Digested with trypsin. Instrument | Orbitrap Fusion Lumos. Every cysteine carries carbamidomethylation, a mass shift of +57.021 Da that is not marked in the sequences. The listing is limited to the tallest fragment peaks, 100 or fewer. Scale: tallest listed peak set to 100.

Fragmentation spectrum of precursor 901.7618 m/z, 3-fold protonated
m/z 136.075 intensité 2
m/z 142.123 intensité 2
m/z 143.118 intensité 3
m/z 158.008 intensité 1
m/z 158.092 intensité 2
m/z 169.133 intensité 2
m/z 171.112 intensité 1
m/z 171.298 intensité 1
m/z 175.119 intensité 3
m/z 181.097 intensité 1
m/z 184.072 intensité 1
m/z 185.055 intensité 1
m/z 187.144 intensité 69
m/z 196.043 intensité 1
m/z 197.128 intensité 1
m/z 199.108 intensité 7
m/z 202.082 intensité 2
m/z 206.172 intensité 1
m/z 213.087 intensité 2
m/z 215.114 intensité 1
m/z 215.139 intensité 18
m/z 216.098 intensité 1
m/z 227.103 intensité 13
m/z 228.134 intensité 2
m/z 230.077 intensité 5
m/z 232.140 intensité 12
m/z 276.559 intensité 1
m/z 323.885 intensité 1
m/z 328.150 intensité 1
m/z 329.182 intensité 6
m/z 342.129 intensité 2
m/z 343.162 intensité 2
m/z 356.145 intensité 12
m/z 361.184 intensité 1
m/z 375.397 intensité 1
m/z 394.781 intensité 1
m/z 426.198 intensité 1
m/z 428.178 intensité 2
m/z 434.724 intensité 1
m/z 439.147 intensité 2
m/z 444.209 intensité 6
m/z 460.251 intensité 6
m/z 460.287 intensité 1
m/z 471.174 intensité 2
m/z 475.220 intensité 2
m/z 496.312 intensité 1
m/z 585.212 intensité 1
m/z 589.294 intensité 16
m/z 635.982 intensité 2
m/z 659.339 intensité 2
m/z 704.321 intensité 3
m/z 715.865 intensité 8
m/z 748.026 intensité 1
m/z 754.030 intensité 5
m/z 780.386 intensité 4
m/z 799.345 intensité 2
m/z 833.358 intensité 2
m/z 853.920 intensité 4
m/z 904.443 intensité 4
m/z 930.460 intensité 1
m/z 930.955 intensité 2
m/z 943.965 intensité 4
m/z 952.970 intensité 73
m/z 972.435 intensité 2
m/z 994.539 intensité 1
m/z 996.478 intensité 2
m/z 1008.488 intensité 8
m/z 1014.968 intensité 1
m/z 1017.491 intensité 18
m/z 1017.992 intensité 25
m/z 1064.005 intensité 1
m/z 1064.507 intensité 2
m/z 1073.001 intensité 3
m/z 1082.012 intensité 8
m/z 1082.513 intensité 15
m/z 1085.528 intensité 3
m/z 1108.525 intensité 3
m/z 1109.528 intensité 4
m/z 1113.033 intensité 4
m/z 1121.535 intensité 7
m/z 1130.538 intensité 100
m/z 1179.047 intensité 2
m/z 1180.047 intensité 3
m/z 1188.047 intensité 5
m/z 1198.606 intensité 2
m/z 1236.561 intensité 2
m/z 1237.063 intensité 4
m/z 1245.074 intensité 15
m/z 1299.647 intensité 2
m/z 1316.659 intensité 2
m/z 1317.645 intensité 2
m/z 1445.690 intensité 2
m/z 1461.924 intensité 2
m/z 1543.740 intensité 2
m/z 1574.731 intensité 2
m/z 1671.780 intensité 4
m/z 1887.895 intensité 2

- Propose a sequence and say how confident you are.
  #1 TINDPEEPTFENTLIREDEVEGR - 0.99

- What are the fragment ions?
  175.12: y(1) +R
232.14: y(2) +G
361.18: y(3) +E
181.10: y(3)²⁺
460.25: y(4) +V
589.29: y(5) +E
704.32: y(6) +D
833.36: y(7) +E
715.87: y(12)²⁺
780.39: y(13)²⁺ +E
853.92: y(14)²⁺ +F
904.44: y(15)²⁺ +T
952.97: y(16)²⁺ +P
1017.49: y(17)²⁺ +E
1082.01: y(18)²⁺ +E
1130.54: y(19)²⁺ +P
1188.05: y(20)²⁺ +D
1245.07: y(21)²⁺ +N
215.14: b(2) +TI
329.18: b(3) +N
444.21: b(4) +D
799.35: b(7) +PEE
158.09: y(1)-NH3
215.11: y(2)-NH3
972.44: y(8)-NH3
1085.53: y(9)-NH3
1198.61: y(10)-NH3
1299.65: y(11)-NH3
1887.90: y(16)-NH3
943.97: y(16)-H2O²⁺
1008.49: y(17)-H2O²⁺
1073.00: y(18)-H2O²⁺
1121.54: y(19)-H2O²⁺
1179.05: y(20)-H2O²⁺
197.13: b(2)-H2O
426.20: b(4)-H2O
187.14: a(2)
171.11: internal-PT-CO
199.11: internal-PT
202.08: internal-ND-CO
213.09: internal-DP
216.10: internal-NT
227.10: internal-PE
228.13: internal-IN
230.08: internal-ND
328.15: internal-EPT
342.13: internal-DPE
343.16: internal-IND
356.15: internal-PEE
471.17: internal-DPEE
475.22: internal-EPTF
1017.99: y(17)²⁺ isotope
1082.51: y(18)²⁺ isotope

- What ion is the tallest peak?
  What appears at m/z 1130.538 is y(19)²⁺, namely the last 19 residues (PEEPTFENTLIREDEVEGR), charge 2+.

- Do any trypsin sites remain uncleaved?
  1 left uncut: after R16.